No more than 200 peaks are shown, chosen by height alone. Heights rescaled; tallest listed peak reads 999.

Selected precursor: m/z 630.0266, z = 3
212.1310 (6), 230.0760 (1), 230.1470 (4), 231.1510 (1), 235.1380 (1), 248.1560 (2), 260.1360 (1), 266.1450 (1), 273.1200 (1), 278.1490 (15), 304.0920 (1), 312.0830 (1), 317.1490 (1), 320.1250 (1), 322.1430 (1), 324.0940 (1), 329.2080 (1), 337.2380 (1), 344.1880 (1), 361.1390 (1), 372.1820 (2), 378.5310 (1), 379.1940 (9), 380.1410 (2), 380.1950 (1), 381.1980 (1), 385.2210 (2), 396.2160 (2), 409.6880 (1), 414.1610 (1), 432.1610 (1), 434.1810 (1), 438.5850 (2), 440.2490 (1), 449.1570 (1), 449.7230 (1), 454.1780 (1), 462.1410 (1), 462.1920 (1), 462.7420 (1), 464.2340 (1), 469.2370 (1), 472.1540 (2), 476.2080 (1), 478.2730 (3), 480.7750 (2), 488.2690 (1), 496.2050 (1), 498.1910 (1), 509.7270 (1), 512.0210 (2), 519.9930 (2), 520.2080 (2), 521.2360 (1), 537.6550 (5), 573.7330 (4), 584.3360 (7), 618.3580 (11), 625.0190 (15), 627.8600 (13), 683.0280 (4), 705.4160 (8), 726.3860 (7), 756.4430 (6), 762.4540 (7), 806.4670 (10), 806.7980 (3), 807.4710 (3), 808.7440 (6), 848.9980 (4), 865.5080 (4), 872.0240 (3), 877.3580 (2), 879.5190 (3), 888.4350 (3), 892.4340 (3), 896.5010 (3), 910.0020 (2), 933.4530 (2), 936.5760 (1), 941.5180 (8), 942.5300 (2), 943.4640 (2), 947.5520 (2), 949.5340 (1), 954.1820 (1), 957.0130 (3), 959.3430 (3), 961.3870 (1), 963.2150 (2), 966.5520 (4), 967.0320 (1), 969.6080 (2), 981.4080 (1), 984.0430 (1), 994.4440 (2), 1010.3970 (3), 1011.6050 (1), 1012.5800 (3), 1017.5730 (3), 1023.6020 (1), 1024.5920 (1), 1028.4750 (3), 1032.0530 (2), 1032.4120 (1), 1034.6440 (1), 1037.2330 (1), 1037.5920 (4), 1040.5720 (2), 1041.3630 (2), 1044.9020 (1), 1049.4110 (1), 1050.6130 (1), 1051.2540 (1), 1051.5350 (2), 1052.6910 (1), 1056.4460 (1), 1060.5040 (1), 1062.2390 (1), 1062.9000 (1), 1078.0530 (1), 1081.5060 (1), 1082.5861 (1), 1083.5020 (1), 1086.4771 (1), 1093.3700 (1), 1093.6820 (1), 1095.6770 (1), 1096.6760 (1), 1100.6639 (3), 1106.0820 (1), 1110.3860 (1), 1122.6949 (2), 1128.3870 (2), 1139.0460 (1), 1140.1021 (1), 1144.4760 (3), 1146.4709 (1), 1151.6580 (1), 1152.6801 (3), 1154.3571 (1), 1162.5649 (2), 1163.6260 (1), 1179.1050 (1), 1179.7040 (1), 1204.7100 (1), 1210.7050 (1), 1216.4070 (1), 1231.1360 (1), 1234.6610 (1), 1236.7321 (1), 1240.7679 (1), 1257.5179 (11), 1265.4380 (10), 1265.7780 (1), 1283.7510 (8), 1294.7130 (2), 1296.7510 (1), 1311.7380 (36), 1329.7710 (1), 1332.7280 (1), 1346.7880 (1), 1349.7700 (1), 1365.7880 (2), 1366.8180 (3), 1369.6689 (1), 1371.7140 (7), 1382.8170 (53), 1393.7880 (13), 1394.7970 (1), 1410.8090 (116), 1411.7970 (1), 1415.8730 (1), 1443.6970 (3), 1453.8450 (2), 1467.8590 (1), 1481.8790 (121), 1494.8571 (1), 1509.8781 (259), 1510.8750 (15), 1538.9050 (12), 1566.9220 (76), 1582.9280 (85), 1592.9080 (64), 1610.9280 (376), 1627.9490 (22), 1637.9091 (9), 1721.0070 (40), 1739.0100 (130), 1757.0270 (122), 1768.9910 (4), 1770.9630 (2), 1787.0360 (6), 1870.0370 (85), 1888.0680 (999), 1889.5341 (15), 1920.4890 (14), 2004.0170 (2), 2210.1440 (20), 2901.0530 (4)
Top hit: TGNVSIRGRILSGVVTKM
Conf.: 90%
Also possible: none in contention
Mods: none
Calculated monoisotopic mass: 1887.0724 Da
Precursor mass error: -7.6 ppm
Matched intensity: 78%
Taxon: Homo sapiens
Order taken from the database: S5-R9
Identified fragments:
y2-H2O+ 260.1360
b3+ 273.1200
y2+ 278.1490
a4+ 344.1880
b4+ 372.1820
y3+ 379.1940
y3+ M+1 380.1950
b9-NH3++ 462.7420
y4+ 478.2730
b11++ 584.3360
b12++ 627.8600
y16++ 865.5080
b9+ 941.5180
b9+ M+1 942.5300
y9+ 947.5520
b10-NH3+ 1037.5920
b12-H2O+ 1236.7321
a13+ 1283.7510
b13-NH3+ 1294.7130
b13+ 1311.7380
a14+ 1382.8170
b14-NH3+ 1393.7880
b14-NH3+ M+1 1394.7970
b14+ 1410.8090
b14+ M+1 1411.7970
a15+ 1481.8790
b15+ 1509.8781
b15+ M+1 1510.8750
a16+ 1582.9280
b16-H2O+ 1592.9080
b16+ 1610.9280
b17-H2O+ 1721.0070
b17+ 1739.0100
y17-H2O+ 1768.9910
y17+ 1787.0360
parent+ 1888.0680

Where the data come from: Sample origin: Homo sapiens. Sample conditions: material: pleural effusion cells; clinical group: epithelioid malignant pleural mesothelioma; extract: HLA class I peptides (W6/32 immunoprecipitation). There was no protease digestion in this experiment. The experiment used Bruker Daltonics timsTOF series as its mass spectrometer.